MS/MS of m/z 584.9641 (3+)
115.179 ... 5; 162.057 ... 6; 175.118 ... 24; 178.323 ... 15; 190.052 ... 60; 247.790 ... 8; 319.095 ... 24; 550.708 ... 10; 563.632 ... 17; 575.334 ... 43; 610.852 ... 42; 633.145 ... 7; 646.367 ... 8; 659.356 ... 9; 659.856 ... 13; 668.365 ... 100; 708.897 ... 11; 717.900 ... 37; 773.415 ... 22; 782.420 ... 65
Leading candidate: [Acetyl]-M[Oxidation]EVDAPAAQPRPTRR
Match probability: 0.90
Error: -1.8 ppm; Share of listed intensity explained: 90%; Cleavages seen: 6 of 14; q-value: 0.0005; Observed mass: 1751.870 Da; Order not shown by the fragments: P6-R14
Peak identities:
a1	162.06
y1	175.12
b1	190.05
b2	319.10
parent-CH4SO³⁺	563.63
y10²⁺	575.33
y11²⁺	610.85
y12-H2O²⁺	659.36
y12-NH3²⁺	659.86
y12²⁺	668.37
y13-H2O²⁺	708.90
y13²⁺	717.90
y14-H2O²⁺	773.42
y14²⁺	782.42

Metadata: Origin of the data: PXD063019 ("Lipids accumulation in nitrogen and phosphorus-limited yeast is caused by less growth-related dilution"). The study covers Yarrowia lipolytica and Rhodotorula toruloides. Sample details: strain: IFO0880; material: cells; method: label-free data-dependent acquisition, Orbitrap Fusion Lumos. Protease used: trypsin. Spectra were acquired by HCD fragmentation.